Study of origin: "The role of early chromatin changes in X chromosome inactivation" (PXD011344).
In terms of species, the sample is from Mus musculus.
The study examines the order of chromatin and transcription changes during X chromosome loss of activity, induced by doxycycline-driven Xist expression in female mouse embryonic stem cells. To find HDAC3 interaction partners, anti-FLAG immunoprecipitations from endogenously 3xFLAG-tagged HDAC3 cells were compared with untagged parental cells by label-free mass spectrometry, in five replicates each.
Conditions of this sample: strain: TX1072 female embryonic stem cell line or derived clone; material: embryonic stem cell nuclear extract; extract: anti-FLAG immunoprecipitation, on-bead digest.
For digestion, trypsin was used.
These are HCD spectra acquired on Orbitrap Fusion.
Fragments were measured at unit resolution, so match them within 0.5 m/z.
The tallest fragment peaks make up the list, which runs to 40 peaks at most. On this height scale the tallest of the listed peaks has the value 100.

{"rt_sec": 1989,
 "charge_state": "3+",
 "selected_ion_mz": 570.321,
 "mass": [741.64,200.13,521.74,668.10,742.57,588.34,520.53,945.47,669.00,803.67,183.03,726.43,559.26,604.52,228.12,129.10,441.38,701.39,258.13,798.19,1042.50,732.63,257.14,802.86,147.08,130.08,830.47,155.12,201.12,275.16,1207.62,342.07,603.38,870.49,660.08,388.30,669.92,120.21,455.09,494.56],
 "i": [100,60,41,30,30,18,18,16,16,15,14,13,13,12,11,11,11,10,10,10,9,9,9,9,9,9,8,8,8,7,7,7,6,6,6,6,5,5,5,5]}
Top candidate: NLFERPLLNSHLQK
Match probability: 0.99
Competing matches: none close
Theoretical neutral mass: 1707.9420 Da; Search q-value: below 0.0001; Protein's organism: Mus musculus; Order not fixed by the main ion series: R5-L7, N9-H11
Explained peaks:
120.21  immonium F
129.10  y1-18
147.08  y1
200.13  a2
228.12  b2
257.14  y2-18
258.13  y2-17
275.16  y2
388.30  y3
441.38  b11^3
494.56  y12^3
521.74  b13^3
603.38  y10^2
668.10  y11^2
726.43  y6
732.63  y12-18^2
741.64  y12^2
798.19  y13^2
870.49  b7